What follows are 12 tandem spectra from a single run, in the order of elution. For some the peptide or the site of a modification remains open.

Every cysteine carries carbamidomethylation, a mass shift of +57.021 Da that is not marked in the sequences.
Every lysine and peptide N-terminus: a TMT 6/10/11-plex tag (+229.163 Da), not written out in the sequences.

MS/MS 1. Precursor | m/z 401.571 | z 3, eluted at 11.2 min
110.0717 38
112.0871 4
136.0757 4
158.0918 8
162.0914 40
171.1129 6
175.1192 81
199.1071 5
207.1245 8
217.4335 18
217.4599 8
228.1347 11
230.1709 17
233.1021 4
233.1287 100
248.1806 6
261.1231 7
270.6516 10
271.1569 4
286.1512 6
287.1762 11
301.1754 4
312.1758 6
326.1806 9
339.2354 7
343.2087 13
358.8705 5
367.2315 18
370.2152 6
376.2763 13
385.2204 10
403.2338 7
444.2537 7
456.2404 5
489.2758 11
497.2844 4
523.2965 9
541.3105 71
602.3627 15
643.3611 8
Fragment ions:
110.0717: immonium H
112.0871: immonium R-17
158.0918: y1-17
175.1192: y1
230.1709: cleaved tag
301.1754: b3^2
339.2354: a1
367.2315: b1
370.2152: y6^2
385.2204: y3-17
489.2758: y4
602.3627: y5
Potential peptides:
- HPHLSNLR: 99%
Matched intensity: 35%
Bond coverage: 5 of 7
Source protein: ATP-dependent RNA helicase (Ddx24, A0A8I6AFW4)
Position in protein: 479-486

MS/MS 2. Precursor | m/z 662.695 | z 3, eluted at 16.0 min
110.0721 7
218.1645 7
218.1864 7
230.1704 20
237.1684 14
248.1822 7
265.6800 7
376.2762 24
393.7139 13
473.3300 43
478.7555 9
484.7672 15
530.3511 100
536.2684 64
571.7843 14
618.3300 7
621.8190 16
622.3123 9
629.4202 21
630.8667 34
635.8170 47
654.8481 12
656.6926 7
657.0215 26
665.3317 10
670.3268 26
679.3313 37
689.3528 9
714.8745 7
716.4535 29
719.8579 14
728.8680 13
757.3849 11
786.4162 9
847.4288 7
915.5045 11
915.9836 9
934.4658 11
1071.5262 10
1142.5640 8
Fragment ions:
230.1704: cleaved tag
237.1684: y2^2
265.6800: y3^2
376.2762: y1
473.3300: y2
478.7555: b6^2
530.3511: y3
536.2684: b7^2
571.7843: b8^2
629.4202: y4
635.8170: b9^2
656.6926: precursor-18^3
657.0215: precursor-17^3
670.3268: b10-18^2
679.3313: b10^2
716.4535: y5
719.8579: b11-18^2
728.8680: b11^2
757.3849: b12^2
1071.5262: b7
1142.5640: b8
Potential peptides:
- RPSQEEDAQSVGPK: 99%
Matched intensity: 73%
Bond coverage: 8 of 13
Source protein: Cryptochrome-1 (Cry1, Q32Q86)
Position in protein: 568-581

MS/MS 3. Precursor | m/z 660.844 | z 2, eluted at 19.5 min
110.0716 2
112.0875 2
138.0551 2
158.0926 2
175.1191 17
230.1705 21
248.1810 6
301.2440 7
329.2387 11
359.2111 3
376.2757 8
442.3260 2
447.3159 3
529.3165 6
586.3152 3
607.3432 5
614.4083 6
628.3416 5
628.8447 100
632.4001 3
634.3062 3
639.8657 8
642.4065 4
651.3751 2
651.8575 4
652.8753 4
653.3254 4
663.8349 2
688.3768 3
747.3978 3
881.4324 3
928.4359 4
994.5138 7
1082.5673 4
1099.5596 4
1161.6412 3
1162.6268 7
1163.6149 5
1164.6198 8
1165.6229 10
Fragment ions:
112.0875: immonium R-17
158.0926: y1-17
175.1191: y1
230.1705: cleaved tag
301.2440: a1
329.2387: b1
529.3165: b3
614.4083: a4
628.8447: precursor-64^2
642.4065: b4
1082.5673: b8-64
Potential peptides:
- VAEIM[Oxidation]QNDR: 99%
Matched intensity: 59%
Bond coverage: 4 of 8
Source protein: Protein phosphatase 1L (Ppm1l, A6J5N2)
Position in protein: 63-71

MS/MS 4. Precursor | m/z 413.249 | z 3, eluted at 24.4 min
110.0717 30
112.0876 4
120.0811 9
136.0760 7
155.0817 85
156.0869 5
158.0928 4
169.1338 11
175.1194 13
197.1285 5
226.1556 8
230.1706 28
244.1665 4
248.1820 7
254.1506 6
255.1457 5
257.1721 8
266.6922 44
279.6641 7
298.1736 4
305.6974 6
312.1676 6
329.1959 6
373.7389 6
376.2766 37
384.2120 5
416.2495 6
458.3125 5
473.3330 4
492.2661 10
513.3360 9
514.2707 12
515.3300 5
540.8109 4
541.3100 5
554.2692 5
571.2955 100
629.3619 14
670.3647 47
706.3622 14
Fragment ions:
110.0717: immonium H
230.1706: cleaved tag
305.6974: y3^2
376.2766: y1
473.3330: y2
Potential peptides:
- DSPVHPK: 60%

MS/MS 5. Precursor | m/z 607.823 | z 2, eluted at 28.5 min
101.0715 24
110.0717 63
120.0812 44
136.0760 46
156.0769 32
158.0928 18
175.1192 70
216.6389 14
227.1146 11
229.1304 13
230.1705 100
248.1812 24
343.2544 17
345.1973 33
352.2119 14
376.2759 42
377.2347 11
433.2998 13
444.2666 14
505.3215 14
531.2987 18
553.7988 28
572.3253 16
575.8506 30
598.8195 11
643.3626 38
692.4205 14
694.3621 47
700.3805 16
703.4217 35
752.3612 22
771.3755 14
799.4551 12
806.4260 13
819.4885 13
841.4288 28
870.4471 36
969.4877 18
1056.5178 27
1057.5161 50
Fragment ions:
101.0715: immonium Q
120.0812: immonium F
136.0760: immonium Y
158.0928: y1-17
175.1192: y1
229.1304: y2-17
230.1705: cleaved tag
345.1973: b1
444.2666: b2
531.2987: b3
598.8195: precursor-18^2
694.3621: b4
771.3755: y6
841.4288: b5
870.4471: y7
969.4877: b6
Potential peptides:
- DVSYFQAR: 99%
Matched intensity: 48%
Bond coverage: 7 of 7
Source protein: Anaphase-promoting complex subunit 5 (Anapc5, A1L1K3)
Position in protein: 684-691

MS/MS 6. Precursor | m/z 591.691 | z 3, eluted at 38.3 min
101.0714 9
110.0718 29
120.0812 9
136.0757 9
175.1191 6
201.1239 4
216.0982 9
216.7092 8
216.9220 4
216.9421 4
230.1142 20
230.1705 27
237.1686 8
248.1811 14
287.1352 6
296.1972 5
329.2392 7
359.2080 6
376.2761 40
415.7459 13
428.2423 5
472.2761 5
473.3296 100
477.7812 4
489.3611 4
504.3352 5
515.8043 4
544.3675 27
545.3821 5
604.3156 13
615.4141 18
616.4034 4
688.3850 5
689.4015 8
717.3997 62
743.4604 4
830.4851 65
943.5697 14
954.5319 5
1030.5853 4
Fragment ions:
101.0714: immonium Q
201.1239: int(LS)
216.0982: int(SQ)
230.1705: cleaved tag
237.1686: y2^2
287.1352: int(SQA)
376.2761: y1
473.3296: y2
544.3675: y3
604.3156: b4
689.4015: a5
717.3997: b5
743.4604: y5
830.4851: b6
943.5697: b7
Potential peptides:
- ETSGIILSQAAPK: 99%
Matched intensity: 66%
Bond coverage: 8 of 12

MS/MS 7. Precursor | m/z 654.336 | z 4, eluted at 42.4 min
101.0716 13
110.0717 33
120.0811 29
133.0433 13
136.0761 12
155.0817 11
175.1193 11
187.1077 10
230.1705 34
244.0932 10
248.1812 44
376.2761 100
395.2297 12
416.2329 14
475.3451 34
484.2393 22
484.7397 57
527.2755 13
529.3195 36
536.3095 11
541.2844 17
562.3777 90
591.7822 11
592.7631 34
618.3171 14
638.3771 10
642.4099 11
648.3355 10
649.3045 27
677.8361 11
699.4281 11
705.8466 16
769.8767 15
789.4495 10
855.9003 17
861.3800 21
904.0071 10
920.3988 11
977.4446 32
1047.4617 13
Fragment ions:
101.0716: immonium Q
110.0717: immonium H
187.1077: int(VS)
230.1705: cleaved tag
244.0932: int(DQ)
376.2761: y1
416.2329: b2
475.3451: y2
562.3777: y3
592.7631: b8^2
649.3045: b9^2
705.8466: b10^2
769.8767: b11^2
855.9003: b13^2
861.3800: b6
977.4446: b15^2
1047.4617: b7
Potential peptides:
- DADNTDWHLLQGDQDVSVK: 99%
Matched intensity: 56%
Bond coverage: 12 of 18
Source protein: Kunitz-type protease inhibitor 1 (Spint1, F7ERY9)
Position in protein: 177-195

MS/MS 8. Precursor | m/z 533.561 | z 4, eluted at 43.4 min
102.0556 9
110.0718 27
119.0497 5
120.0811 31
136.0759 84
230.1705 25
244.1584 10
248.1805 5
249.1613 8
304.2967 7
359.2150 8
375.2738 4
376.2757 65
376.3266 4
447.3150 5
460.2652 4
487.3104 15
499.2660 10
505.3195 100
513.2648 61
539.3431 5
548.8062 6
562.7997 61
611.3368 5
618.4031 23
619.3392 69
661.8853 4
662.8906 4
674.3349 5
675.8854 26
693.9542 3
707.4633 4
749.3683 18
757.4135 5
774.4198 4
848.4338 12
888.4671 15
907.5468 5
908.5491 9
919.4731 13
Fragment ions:
102.0556: immonium E
110.0718: immonium H
136.0759: immonium Y
230.1705: cleaved tag
244.1584: y2-18^2
376.2757: y1
460.2652: b2
487.3104: y2-18
505.3195: y2
513.2648: b7^2
562.7997: b8^2
618.4031: y3
619.3392: b9^2
675.8854: b10^2
757.4135: b11^2
774.4198: b5
888.4671: b6
Potential peptides:
- TEVNTNHVLIYIEK: 99%
Matched intensity: 77%
Bond coverage: 10 of 13

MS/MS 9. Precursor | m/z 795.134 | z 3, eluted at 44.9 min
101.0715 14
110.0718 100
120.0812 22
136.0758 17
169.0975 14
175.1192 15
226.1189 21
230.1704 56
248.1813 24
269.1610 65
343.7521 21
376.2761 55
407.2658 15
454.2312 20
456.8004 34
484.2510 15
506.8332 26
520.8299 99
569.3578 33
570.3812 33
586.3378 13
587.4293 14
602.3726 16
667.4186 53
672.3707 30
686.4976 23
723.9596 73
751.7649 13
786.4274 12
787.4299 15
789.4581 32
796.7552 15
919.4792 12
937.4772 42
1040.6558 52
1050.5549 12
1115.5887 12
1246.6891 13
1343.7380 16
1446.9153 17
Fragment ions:
101.0715: immonium Q
110.0718: immonium H
226.1189: int(QP)
230.1704: cleaved tag
269.1610: y2
343.7521: b2^2
407.2658: int(PPVL)
454.2312: int(VPEQ)
456.8004: b4^2
484.2510: y4
520.8299: b5^2
569.3578: b6^2
587.4293: b1
667.4186: b8^2
672.3707: y12^2
686.4976: b2
723.9596: b9^2
789.4581: precursor-17^3
937.4772: y8
1040.6558: b5
1050.5549: y9
1246.6891: y11
1343.7380: y12
1446.9153: b9
Potential peptides:
- KVPEQPPVLPQLDSQHL: 99%
Matched intensity: 73%
Bond coverage: 9 of 16
Source protein: Nucleobindin-1 (Nucb1, Q63083)
Position in protein: 443-459

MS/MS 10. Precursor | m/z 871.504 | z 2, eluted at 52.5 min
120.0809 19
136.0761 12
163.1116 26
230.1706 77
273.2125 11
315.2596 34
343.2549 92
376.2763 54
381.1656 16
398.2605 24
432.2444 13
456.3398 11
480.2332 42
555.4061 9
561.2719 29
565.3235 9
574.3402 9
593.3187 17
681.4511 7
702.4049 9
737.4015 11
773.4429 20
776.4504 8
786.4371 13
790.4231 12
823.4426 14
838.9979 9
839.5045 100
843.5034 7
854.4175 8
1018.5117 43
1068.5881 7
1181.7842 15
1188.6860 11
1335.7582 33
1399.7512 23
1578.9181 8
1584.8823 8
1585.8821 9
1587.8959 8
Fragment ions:
120.0809: immonium F
136.0761: immonium Y
230.1706: cleaved tag
315.2596: a1
343.2549: b1
376.2763: y1
574.3402: y3-64
681.4511: b5
737.4015: y4-64
839.5045: precursor-64^2
1068.5881: y7-64
1335.7582: y10-64
1399.7512: y10
Potential peptides:
- LPGLAFLYM[Oxidation]DK: 90%
Matched intensity: 54%
Bond coverage: 3 of 10
Source protein: Prolargin (Prelp, Q9EQP5)
Position in protein: 144-154

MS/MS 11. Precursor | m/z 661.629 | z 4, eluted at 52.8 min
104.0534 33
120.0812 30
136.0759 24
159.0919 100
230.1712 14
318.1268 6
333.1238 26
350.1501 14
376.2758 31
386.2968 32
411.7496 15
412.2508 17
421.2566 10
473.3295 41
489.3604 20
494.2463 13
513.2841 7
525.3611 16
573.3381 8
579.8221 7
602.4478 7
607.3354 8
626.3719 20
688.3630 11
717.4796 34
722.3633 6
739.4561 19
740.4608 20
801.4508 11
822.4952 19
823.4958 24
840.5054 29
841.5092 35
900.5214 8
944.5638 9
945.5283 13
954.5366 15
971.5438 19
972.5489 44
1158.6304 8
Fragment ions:
120.0812: immonium F
230.1712: cleaved tag
376.2758: y1
473.3295: y2
688.3630: b4
801.4508: b5
900.5214: b6
Potential peptides:
- LGCQIVLTPELEGAEFALPK: 90%
Matched intensity: 18%
Bond coverage: 5 of 19

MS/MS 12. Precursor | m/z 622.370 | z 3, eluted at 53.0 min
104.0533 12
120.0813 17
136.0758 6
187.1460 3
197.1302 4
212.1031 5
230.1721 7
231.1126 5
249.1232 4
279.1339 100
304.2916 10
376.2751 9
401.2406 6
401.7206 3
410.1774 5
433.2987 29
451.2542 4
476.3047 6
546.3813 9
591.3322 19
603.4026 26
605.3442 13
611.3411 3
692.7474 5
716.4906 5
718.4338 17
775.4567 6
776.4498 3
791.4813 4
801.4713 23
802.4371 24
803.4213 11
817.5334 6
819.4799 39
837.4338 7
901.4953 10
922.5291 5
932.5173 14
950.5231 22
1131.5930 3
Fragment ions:
120.0813: immonium F
230.1721: cleaved tag
376.2751: y1
433.2987: y2
476.3047: b2
546.3813: y3
591.3322: b3
603.4026: y4
716.4906: y5
802.4371: b5
817.5334: y6
901.4953: b6
1131.5930: b8-18
Potential peptides:
- VFDPNVFTIGLGK: 99%
Matched intensity: 34%
Bond coverage: 10 of 12

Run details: organism=Rattus norvegicus. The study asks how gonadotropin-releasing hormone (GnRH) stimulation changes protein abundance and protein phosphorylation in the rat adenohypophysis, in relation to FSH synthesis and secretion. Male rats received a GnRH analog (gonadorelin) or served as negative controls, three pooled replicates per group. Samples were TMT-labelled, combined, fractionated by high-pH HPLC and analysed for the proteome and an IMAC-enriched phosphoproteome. Sample conditions: material: adenohypophysis; multiplexed conditions: negative control and GnRH (gonadorelin) treated. Enzyme used for proteolysis: trypsin. Mass spectrometer: Q Exactive HF. Fragmentation method: HCD.